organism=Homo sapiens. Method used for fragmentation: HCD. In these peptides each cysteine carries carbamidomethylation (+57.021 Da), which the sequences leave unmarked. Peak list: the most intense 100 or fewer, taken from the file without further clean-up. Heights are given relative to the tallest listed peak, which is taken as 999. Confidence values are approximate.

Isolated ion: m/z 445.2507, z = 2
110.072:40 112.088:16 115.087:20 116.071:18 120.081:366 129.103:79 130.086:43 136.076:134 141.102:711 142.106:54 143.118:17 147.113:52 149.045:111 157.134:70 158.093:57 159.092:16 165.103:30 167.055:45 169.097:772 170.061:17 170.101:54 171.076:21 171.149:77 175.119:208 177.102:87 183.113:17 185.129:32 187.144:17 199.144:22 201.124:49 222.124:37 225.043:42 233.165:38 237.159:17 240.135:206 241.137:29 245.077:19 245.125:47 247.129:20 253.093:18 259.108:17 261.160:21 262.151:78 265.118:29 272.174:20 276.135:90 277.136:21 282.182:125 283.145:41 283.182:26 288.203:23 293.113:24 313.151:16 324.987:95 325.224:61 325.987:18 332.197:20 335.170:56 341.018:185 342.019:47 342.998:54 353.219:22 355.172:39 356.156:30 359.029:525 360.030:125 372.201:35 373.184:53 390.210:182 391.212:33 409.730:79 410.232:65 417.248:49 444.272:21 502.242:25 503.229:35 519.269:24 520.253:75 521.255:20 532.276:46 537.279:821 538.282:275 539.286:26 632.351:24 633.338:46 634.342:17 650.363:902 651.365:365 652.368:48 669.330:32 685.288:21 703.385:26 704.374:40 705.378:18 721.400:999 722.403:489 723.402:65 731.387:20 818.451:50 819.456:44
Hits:
1. APALFQSR [confident]
Order taken from the database: none
Peak annotations:
721.400: y6
650.363: y5
537.279: y4
169.097: b2
141.102: a2
722.403: y6+i
120.081: immonium F
651.365: y5+i
538.282: y4+i
175.119: y1
240.135: b3
390.210: y3
282.182: int(PAL)
276.135: int(FQ)
409.730: y7^2
262.151: y2
520.253: y4-17
157.134: int(AL-28)
723.402: y6+2i
410.232: y7^2+i
325.224: a4
158.093: y1-17
142.106: a2+i
170.101: b2+i
373.184: y3-17
818.451: y7
652.368: y5+2i
245.125: y2-17
633.338: y5-17
819.456: y7+i
704.374: y6-17
233.165: int(LF-28)
222.124: b3-18
372.201: y3-18
391.212: y3+i
185.129: int(AL)
241.137: b3+i
703.385: y6-18
539.286: y4+2i
283.182: int(PAL)+i
632.351: y5-18
519.269: y4-18
353.219: b4
261.160: int(LF)
277.136: int(FQ)+i
521.255: y4-17+i
332.197: int(ALF)
705.378: y6-17+i
634.342: y5-17+i
112.088: immonium R-17